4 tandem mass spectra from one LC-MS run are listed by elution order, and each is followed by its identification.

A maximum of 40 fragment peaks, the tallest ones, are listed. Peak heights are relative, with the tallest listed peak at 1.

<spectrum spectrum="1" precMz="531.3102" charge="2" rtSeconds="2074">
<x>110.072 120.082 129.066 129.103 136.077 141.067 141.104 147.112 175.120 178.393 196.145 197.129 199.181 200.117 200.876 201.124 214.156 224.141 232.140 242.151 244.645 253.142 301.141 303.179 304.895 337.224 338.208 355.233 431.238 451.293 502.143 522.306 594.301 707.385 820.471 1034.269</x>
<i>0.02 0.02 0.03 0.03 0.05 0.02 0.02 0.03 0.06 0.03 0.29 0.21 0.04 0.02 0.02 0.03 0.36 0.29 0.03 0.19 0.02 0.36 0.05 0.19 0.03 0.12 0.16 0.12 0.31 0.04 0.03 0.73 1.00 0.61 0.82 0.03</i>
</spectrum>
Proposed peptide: QLLLYQAGR (prob. 99%)
PTMs: none; Error: +2.7 ppm; Species: Homo sapiens
Annotated peaks: 129.07 internal AG; 136.08 imm(Y); 175.12 y1; 214.16 a2; 224.14 b2-H2O; 232.14 y2; 242.15 b2; 303.18 y3; 337.22 b3-H2O; 338.21 b3-NH3; 355.23 b3; 431.24 y4; 451.29 b4-NH3; 522.31 prec-H2O 2+; 594.30 y5; 707.39 y6; 820.47 y7

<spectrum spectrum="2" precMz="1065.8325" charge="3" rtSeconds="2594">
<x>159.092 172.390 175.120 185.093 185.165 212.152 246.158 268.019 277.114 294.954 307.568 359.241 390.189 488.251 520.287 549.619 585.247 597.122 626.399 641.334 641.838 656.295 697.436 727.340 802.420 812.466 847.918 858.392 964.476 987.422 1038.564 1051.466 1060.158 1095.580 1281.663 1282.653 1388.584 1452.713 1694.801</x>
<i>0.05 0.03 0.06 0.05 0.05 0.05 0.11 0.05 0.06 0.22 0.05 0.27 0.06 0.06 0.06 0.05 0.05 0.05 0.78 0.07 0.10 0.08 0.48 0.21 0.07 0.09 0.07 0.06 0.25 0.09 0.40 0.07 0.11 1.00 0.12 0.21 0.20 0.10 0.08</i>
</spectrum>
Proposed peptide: SPAGSQGAAMEGTGGELGGQGNWGPEDAPGLLAR (prob. 99%)
PTMs: none; Error: +2.2 ppm; Species: Homo sapiens
Annotated peaks: 159.09 imm(W); 175.12 y1; 185.09 b2; 246.16 y2; 359.24 y3; 626.40 y6; 641.33 y12 2+; 641.84 y12 2+ 13C; 656.30 b8; 697.44 y7; 727.34 b9; 812.47 y8; 847.92 y17 2+; 858.39 b10; 987.42 b11; 1038.56 y10; 1060.16 prec-NH3 3+; 1095.58 y11; 1281.66 y12; 1388.58 b16; 1452.71 y14

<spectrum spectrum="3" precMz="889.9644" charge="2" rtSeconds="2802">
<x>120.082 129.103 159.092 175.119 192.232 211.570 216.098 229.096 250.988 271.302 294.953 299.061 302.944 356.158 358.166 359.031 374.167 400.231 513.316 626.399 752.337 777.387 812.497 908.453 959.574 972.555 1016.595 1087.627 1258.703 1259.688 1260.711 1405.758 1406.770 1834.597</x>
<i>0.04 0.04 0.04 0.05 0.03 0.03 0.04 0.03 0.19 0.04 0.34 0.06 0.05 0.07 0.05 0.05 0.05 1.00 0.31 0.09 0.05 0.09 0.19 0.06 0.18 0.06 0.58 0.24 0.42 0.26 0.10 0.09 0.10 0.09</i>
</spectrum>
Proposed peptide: SANTFGNAGFSVLLPGAR (prob. 99%)
PTMs: none; Error: +1.8 ppm; Species: Homo sapiens
Annotated peaks: 120.08 imm(F); 175.12 y1; 216.10 internal NT; 356.16 b4-H2O; 374.17 b4; 400.23 y4; 513.32 y5; 626.40 y6; 812.50 y8; 959.57 y9; 1016.60 y10; 1087.63 y11; 1258.70 y13; 1405.76 y14; 1406.77 y14 13C

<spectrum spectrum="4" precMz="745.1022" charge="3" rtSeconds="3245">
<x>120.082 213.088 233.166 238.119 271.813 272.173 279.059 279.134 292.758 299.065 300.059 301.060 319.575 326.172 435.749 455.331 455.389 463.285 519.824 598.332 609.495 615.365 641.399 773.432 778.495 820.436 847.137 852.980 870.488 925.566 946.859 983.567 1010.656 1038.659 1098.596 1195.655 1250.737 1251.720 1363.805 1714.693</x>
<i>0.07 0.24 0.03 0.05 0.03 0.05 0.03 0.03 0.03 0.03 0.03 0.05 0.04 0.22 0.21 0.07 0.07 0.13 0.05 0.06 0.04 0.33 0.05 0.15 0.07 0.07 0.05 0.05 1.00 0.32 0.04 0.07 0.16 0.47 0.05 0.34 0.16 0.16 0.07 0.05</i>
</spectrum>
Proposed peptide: IQRPGLLFLPDLPSAPFVPR (prob. 90%)
PTMs: none; Error: +2.9 ppm; Species: Homo sapiens
Annotated peaks: 120.08 imm(F); 213.09 internal PD; 272.17 y2; 326.17 internal LPD; 435.75 y8 2+; 463.29 b8 2+; 519.82 b9 2+; 598.33 y11 2+; 615.37 y5; 773.43 y7; 778.50 b7; 870.49 y8; 925.57 b8; 983.57 y9; 1010.66 a9; 1038.66 b9; 1098.60 y10; 1195.66 y11; 1250.74 b11; 1363.81 b12

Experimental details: Organism: Homo sapiens. Precursors were fragmented using HCD.